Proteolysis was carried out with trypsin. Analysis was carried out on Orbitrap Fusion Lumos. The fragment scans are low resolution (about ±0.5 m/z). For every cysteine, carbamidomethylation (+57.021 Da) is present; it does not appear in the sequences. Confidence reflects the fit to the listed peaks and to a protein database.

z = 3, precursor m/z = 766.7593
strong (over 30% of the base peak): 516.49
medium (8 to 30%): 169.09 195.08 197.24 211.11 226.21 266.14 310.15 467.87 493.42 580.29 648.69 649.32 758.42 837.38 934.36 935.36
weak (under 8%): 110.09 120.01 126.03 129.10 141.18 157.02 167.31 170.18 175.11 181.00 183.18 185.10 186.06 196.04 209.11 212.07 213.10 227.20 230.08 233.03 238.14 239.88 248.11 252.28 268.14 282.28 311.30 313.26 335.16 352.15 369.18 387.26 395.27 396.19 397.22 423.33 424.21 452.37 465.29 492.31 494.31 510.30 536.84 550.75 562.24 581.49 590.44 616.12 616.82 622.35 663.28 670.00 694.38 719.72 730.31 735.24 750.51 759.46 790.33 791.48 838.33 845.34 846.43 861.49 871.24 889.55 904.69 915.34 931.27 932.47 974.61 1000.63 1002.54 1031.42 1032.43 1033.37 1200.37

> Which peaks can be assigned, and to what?
175.11  y1
335.16  y2
663.28  y5
837.38  y7
934.36  y8
467.87  y8(2+)
1031.42  y9
516.49  y9(2+)
649.32  y12(2+)
211.11  b2
310.15  b3
423.33  b4
510.30  b5
492.31  b5-H2O
183.18  a2
282.28  a3
838.33  y7 M+1
935.36  y8 M+1
1032.43  y9 M+1

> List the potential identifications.
IPVLSPKPVAPPAPPSSSQLCR
Match probability: 0.99